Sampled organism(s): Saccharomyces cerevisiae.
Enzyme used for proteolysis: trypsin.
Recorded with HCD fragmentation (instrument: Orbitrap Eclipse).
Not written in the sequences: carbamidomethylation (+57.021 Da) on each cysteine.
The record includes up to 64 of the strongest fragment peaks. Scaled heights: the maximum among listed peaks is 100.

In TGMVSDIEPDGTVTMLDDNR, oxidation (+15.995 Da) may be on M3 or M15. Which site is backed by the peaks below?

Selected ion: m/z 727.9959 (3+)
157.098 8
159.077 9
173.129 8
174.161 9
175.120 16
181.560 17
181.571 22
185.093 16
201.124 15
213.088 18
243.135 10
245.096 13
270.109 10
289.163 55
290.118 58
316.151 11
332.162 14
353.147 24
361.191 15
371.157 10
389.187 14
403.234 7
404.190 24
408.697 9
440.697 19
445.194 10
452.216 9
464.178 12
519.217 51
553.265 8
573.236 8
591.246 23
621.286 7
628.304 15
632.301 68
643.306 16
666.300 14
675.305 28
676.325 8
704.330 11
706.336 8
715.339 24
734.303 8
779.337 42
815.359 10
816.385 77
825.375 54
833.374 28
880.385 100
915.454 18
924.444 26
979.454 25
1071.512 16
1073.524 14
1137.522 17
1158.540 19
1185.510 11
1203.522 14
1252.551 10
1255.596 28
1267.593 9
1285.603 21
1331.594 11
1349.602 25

b3 at 290.118, y12 2+ at 675.305 and y6 at 779.337 can be matched with the modification on M15, but not with it on M3. Modified at M15: TGMVSDIEPDGTVTM(ox)LDDNR.

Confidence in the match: 0.99
Assigned peaks: 159.077 b2, 173.129 int. TV-CO, 175.120 y1, 185.093 int. PD-CO, 201.124 int. TV, 213.088 int. PD, 243.135 int. IE, 270.109 int. PDG, 289.163 y2, 290.118 b3, 316.151 int. SDI, 361.191 a4, 371.157 int. PDGT, 389.187 b4, 404.190 y3, 408.697 y7-CH4SO 2+, 440.697 y7 2+, 445.194 int. SDIE, 519.217 y4, 573.236 b6-H2O, 591.246 b6, 632.301 y5, 643.306 y12-CH4SO 2+, 666.300 y12-H2O 2+, 675.305 y12 2+, 704.330 b7, 715.339 y6-CH4SO, 779.337 y6, 815.359 b8-H2O, 816.385 y7-CH4SO, 833.374 b8, 880.385 y7, 915.454 y8-CH4SO, 979.454 y8, 1073.524 y10-CH4SO, 1137.522 y10, 1185.510 b12-H2O, 1203.522 b12, 1252.551 y11, 1285.603 y12-CH4SO, 1331.594 y12-H2O, 1349.602 y12